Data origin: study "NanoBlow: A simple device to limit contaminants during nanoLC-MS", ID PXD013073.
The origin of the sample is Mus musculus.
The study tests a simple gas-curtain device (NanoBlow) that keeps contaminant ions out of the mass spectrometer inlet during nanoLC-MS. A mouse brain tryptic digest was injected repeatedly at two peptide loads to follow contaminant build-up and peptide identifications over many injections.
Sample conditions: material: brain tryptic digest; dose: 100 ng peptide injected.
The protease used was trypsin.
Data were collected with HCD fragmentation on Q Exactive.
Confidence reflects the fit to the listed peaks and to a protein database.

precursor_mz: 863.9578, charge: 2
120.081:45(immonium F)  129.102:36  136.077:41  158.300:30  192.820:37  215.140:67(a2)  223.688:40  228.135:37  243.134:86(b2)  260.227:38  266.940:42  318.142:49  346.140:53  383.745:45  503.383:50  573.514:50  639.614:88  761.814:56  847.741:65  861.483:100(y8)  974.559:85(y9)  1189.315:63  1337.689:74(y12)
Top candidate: IEFSEFIQALSVTSR
Match confidence: highly likely
Modified residues: none; Formula: C78H123N19O25; Bond coverage: 4 of 14; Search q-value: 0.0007; Neutral mass: 1725.901 Da